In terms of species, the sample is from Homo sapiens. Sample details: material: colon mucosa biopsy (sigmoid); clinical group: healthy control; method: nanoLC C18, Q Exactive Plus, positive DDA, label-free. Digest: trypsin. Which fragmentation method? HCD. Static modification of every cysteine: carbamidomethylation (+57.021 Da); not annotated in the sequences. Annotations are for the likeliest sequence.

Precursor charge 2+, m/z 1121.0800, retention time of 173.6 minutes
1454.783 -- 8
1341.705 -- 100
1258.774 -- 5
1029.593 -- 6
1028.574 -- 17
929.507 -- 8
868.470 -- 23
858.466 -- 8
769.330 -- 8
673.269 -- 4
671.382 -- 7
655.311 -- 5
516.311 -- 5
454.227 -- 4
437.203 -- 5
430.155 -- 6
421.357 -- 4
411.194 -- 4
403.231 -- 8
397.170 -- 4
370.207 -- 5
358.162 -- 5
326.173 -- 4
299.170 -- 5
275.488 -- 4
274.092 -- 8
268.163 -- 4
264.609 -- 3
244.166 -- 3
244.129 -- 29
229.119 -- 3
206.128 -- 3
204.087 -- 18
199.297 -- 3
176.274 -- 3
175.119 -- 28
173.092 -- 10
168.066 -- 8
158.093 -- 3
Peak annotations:
175.119 y1
403.231 y3
516.311 y4
858.466 y8
929.507 y9
1028.574 y10
1341.705 y13
1454.783 y14
173.092 b2
244.129 b3
158.093 y1-NH3
454.227 b5-NH3
769.330 b8-NH3
229.119 int EV
299.170 int AIN
358.162 int DEL
370.207 int AAIN
430.155 int NADE
Putative peptide: TAAINADELPTDVAGGEVLLDR with an M+1 precursor
Posterior probability: 85%
Other contenders: another sequence or form, 15%
Modifications: none | Formula: C95H158N26O36 | Matched intensity: 67% | Bond coverage: 10 of 21 | Protein match: Spectrin alpha chain, erythrocytic 1 (SPTA1, P02549) | Position in protein: 390-411 | Neutral mass: 2240.145 Da (M+1 peak) | Stretches of unproven order: T1-A2, I4-E8, P10-D12, G15-V18, L20-D21